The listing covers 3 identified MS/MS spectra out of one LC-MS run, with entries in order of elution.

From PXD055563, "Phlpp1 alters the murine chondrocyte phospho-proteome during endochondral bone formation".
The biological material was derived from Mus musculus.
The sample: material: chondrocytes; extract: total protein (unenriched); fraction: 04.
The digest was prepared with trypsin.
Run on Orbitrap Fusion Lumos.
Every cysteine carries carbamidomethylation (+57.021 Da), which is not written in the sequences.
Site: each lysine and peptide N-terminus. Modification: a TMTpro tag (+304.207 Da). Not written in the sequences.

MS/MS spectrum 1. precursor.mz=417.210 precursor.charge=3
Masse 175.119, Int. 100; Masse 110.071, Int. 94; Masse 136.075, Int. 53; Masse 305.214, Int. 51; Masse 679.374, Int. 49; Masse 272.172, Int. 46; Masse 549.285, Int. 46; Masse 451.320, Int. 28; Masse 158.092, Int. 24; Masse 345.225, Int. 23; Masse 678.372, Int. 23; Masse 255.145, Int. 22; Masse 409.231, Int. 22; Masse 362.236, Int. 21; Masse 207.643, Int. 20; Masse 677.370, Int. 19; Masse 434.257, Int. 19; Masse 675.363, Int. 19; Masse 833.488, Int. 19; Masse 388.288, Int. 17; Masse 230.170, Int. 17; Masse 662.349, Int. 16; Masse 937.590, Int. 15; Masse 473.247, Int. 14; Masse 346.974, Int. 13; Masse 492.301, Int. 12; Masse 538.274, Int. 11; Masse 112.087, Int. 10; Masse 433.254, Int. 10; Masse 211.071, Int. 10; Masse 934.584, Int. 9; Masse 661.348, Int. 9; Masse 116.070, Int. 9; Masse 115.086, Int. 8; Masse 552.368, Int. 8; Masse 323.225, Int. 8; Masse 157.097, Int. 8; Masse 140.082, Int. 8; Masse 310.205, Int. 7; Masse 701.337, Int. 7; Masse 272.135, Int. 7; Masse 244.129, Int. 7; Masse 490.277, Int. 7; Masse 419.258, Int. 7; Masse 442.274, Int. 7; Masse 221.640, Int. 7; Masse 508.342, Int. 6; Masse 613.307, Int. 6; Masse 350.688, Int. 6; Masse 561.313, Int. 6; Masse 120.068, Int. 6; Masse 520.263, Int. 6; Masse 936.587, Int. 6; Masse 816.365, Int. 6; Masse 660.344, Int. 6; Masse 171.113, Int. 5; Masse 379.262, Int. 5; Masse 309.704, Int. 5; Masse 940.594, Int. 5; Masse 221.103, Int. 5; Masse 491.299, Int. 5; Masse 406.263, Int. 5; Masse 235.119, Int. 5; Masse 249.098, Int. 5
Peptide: EDYEHPR (prob. 0.99)
Mods: only the fixed ones | Intensity explained: 49% | Taxon: Mus musculus | Measured neutral mass: 1248.608 Da
Fragment annotation:
Masse 175.119, Int. 100 y1+; Masse 110.071, Int. 94 immonium H; Masse 136.075, Int. 53 immonium Y; Masse 305.214, Int. 51 tag ion; Masse 679.374, Int. 49 ?; Masse 272.172, Int. 46 y2+; Masse 549.285, Int. 46 b2+; Masse 451.320, Int. 28 ?; Masse 158.092, Int. 24 y1-NH3+; Masse 345.225, Int. 23 ?; Masse 678.372, Int. 23 ?; Masse 255.145, Int. 22 y2-NH3+; Masse 409.231, Int. 22 y3+; Masse 362.236, Int. 21 ?; Masse 207.643, Int. 20 ?; Masse 677.370, Int. 19 ?; Masse 434.257, Int. 19 b1+; Masse 675.363, Int. 19 ?; Masse 833.488, Int. 19 ?; Masse 388.288, Int. 17 ?; Masse 230.170, Int. 17 ?; Masse 662.349, Int. 16 ?; Masse 937.590, Int. 15 ?; Masse 473.247, Int. 14 ?; Masse 346.974, Int. 13 ?; Masse 492.301, Int. 12 ?; Masse 538.274, Int. 11 y4+; Masse 112.087, Int. 10 immonium R-NH3; Masse 433.254, Int. 10 ?; Masse 211.071, Int. 10 ?; Masse 934.584, Int. 9 ?; Masse 661.348, Int. 9 ?; Masse 116.070, Int. 9 ?; Masse 115.086, Int. 8 ?; Masse 552.368, Int. 8 ?; Masse 323.225, Int. 8 ?; Masse 157.097, Int. 8 ?; Masse 140.082, Int. 8 ?; Masse 310.205, Int. 7 ?; Masse 701.337, Int. 7 y5+; Masse 272.135, Int. 7 ?; Masse 244.129, Int. 7 ?; Masse 490.277, Int. 7 ?; Masse 419.258, Int. 7 ?; Masse 442.274, Int. 7 ?; Masse 221.640, Int. 7 ?; Masse 508.342, Int. 6 ?; Masse 613.307, Int. 6 ?; Masse 350.688, Int. 6 ?; Masse 561.313, Int. 6 ?; Masse 120.068, Int. 6 ?; Masse 520.263, Int. 6 y4-H2O+; Masse 936.587, Int. 6 ?; Masse 816.365, Int. 6 y6+; Masse 660.344, Int. 6 ?; Masse 171.113, Int. 5 ?; Masse 379.262, Int. 5 ?; Masse 309.704, Int. 5 ?; Masse 940.594, Int. 5 ?; Masse 221.103, Int. 5 ?; Masse 491.299, Int. 5 ?; Masse 406.263, Int. 5 a1+; Masse 235.119, Int. 5 HP internal; Masse 249.098, Int. 5 ?

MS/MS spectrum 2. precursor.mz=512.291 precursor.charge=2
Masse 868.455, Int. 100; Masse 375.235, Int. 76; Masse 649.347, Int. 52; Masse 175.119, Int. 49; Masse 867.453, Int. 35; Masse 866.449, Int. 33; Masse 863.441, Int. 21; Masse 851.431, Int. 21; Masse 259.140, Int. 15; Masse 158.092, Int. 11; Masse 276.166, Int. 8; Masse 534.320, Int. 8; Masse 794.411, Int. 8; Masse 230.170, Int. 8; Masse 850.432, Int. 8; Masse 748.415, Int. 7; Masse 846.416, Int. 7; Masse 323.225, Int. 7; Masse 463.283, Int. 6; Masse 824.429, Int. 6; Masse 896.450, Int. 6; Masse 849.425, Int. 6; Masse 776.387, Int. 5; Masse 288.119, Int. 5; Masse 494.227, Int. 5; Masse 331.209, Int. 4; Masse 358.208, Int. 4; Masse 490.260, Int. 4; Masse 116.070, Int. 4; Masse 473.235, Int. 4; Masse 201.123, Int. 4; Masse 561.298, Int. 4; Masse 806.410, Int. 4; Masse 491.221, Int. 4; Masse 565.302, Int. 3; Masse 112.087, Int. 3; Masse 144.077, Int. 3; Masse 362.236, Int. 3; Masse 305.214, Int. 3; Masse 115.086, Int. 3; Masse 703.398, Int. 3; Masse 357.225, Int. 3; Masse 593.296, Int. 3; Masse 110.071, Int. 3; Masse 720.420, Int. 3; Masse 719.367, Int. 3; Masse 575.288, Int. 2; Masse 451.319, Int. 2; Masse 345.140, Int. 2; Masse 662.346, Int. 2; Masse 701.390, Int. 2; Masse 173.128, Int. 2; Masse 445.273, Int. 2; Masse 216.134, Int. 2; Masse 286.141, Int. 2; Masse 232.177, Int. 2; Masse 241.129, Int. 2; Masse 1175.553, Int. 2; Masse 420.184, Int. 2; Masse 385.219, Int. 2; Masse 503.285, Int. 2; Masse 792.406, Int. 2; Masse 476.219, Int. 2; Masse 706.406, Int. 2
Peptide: GTADVTR (prob. 0.99)
Mods: only the fixed ones | Intensity explained: 46% | Taxon: Mus musculus | Measured neutral mass: 1022.567 Da
Fragment annotation:
Masse 868.455, Int. 100 ?; Masse 375.235, Int. 76 y3+; Masse 649.347, Int. 52 b4+; Masse 175.119, Int. 49 y1+; Masse 867.453, Int. 35 ?; Masse 866.449, Int. 33 ?; Masse 863.441, Int. 21 ?; Masse 851.431, Int. 21 ?; Masse 259.140, Int. 15 y2-NH3+; Masse 158.092, Int. 11 y1-NH3+; Masse 276.166, Int. 8 y2+; Masse 534.320, Int. 8 b3+; Masse 794.411, Int. 8 ?; Masse 230.170, Int. 8 ?; Masse 850.432, Int. 8 ?; Masse 748.415, Int. 7 b5+; Masse 846.416, Int. 7 ?; Masse 323.225, Int. 7 ?; Masse 463.283, Int. 6 b2+; Masse 824.429, Int. 6 ?; Masse 896.450, Int. 6 ?; Masse 849.425, Int. 6 ?; Masse 776.387, Int. 5 ?; Masse 288.119, Int. 5 TAD internal; Masse 494.227, Int. 5 ?; Masse 331.209, Int. 4 ?; Masse 358.208, Int. 4 y3-NH3+; Masse 490.260, Int. 4 y4+; Masse 116.070, Int. 4 ?; Masse 473.235, Int. 4 y4-NH3+; Masse 201.123, Int. 4 VT internal; Masse 561.298, Int. 4 y5+; Masse 806.410, Int. 4 ?; Masse 491.221, Int. 4 ?; Masse 565.302, Int. 3 ?; Masse 112.087, Int. 3 immonium R-NH3; Masse 144.077, Int. 3 ?; Masse 362.236, Int. 3 b1+; Masse 305.214, Int. 3 tag ion; Masse 115.086, Int. 3 ?; Masse 703.398, Int. 3 ?; Masse 357.225, Int. 3 y3-H2O+; Masse 593.296, Int. 3 ?; Masse 110.071, Int. 3 ?; Masse 720.420, Int. 3 a5+; Masse 719.367, Int. 3 ?; Masse 575.288, Int. 2 ?; Masse 451.319, Int. 2 ?; Masse 345.140, Int. 2 ?; Masse 662.346, Int. 2 y6+; Masse 701.390, Int. 2 ?; Masse 173.128, Int. 2 VT-CO internal; Masse 445.273, Int. 2 b2-H2O+; Masse 216.134, Int. 2 ?; Masse 286.141, Int. 2 ADV internal; Masse 232.177, Int. 2 ?; Masse 241.129, Int. 2 ?; Masse 1175.553, Int. 2 ?; Masse 420.184, Int. 2 ?; Masse 385.219, Int. 2 ?; Masse 503.285, Int. 2 p-H2O++; Masse 792.406, Int. 2 ?; Masse 476.219, Int. 2 ?; Masse 706.406, Int. 2 ?

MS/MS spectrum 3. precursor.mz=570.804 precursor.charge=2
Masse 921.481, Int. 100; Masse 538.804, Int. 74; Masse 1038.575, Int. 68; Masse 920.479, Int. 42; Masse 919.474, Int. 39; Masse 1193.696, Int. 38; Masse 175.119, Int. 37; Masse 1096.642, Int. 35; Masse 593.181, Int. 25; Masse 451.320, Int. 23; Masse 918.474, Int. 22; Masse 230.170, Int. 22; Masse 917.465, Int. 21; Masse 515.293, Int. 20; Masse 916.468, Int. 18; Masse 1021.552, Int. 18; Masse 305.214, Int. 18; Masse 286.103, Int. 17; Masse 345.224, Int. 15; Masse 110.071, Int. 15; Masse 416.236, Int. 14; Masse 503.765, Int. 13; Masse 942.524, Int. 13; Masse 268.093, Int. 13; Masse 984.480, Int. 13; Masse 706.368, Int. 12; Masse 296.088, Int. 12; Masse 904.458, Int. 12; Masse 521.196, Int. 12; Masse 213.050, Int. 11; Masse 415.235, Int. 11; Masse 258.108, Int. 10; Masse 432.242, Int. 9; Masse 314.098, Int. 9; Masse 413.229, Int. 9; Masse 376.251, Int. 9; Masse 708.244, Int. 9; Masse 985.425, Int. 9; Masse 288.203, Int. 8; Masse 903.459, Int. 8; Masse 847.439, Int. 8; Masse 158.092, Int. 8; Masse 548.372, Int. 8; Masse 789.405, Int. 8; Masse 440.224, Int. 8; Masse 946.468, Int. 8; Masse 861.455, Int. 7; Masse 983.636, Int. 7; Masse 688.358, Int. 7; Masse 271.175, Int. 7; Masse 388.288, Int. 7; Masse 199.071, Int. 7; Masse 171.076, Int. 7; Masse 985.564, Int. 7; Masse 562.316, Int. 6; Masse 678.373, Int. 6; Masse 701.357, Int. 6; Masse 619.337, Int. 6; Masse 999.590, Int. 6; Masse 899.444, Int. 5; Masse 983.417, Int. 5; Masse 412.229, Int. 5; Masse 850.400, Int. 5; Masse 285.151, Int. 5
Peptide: AGEGSM[Oxidation]LR (prob. 0.90)
Mods: oxidation on M6 | Intensity explained: 22% | Taxon: Mus musculus | Measured neutral mass: 1139.593 Da
Fragment annotation:
Masse 921.481, Int. 100 ?; Masse 538.804, Int. 74 p-CH4SO++; Masse 1038.575, Int. 68 ?; Masse 920.479, Int. 42 ?; Masse 919.474, Int. 39 ?; Masse 1193.696, Int. 38 ?; Masse 175.119, Int. 37 y1+; Masse 1096.642, Int. 35 ?; Masse 593.181, Int. 25 ?; Masse 451.320, Int. 23 ?; Masse 918.474, Int. 22 ?; Masse 230.170, Int. 22 ?; Masse 917.465, Int. 21 ?; Masse 515.293, Int. 20 y5-CH4SO+; Masse 916.468, Int. 18 ?; Masse 1021.552, Int. 18 ?; Masse 305.214, Int. 18 tag ion; Masse 286.103, Int. 17 ?; Masse 345.224, Int. 15 ?; Masse 110.071, Int. 15 ?; Masse 416.236, Int. 14 ?; Masse 503.765, Int. 13 ?; Masse 942.524, Int. 13 ?; Masse 268.093, Int. 13 ?; Masse 984.480, Int. 13 ?; Masse 706.368, Int. 12 b5+; Masse 296.088, Int. 12 ?; Masse 904.458, Int. 12 ?; Masse 521.196, Int. 12 ?; Masse 213.050, Int. 11 ?; Masse 415.235, Int. 11 ?; Masse 258.108, Int. 10 ?; Masse 432.242, Int. 9 ?; Masse 314.098, Int. 9 ?; Masse 413.229, Int. 9 ?; Masse 376.251, Int. 9 b1+; Masse 708.244, Int. 9 ?; Masse 985.425, Int. 9 ?; Masse 288.203, Int. 8 y2+; Masse 903.459, Int. 8 ?; Masse 847.439, Int. 8 ?; Masse 158.092, Int. 8 y1-NH3+; Masse 548.372, Int. 8 ?; Masse 789.405, Int. 8 b6-CH4SO+; Masse 440.224, Int. 8 ?; Masse 946.468, Int. 8 ?; Masse 861.455, Int. 7 ?; Masse 983.636, Int. 7 ?; Masse 688.358, Int. 7 b5-H2O+; Masse 271.175, Int. 7 y2-NH3+; Masse 388.288, Int. 7 ?; Masse 199.071, Int. 7 ?; Masse 171.076, Int. 7 ?; Masse 985.564, Int. 7 ?; Masse 562.316, Int. 6 b3+; Masse 678.373, Int. 6 a5+; Masse 701.357, Int. 6 y7-CH4SO+; Masse 619.337, Int. 6 b4+; Masse 999.590, Int. 6 ?; Masse 899.444, Int. 5 ?; Masse 983.417, Int. 5 ?; Masse 412.229, Int. 5 ?; Masse 850.400, Int. 5 ?; Masse 285.151, Int. 5 ?